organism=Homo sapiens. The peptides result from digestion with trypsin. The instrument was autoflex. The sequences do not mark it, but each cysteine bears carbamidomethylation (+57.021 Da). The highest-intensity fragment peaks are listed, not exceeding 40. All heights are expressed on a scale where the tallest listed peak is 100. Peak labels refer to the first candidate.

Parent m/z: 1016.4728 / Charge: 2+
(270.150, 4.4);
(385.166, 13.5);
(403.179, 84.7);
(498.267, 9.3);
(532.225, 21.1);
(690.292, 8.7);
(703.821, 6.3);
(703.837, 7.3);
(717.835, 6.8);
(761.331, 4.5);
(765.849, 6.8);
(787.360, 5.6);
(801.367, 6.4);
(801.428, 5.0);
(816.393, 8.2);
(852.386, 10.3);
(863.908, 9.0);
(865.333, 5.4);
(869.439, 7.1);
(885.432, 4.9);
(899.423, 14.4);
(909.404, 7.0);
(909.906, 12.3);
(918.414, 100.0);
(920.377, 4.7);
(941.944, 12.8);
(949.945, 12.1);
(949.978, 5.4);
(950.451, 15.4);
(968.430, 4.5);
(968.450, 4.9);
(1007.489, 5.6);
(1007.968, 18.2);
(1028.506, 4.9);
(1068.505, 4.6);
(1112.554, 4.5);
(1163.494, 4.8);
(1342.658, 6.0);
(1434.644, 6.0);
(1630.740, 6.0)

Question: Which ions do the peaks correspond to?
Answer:
ion	m/z
y_4	403.179
y_5 +E	532.225
y_7 +SA	690.292
y_9 +ET	920.377
y_11 +KD	1163.494
y_17 2+	918.414
b_5	498.267
b_8 +EEL	869.439
b_10 +KD	1112.554
b_12 +ET	1342.658
b_16 2+	863.908
b_17 2+ +A	899.423
b_18 2+ +T	949.945
y_4-H2O	385.166
y_17-H2O 2+	909.404
y_17-NH3 2+	909.906
precursor-NH3 2+	1007.968
b_18 2+ iso1	950.451

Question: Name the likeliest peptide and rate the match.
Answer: PVPGFEELKDETSAEPATD [secure]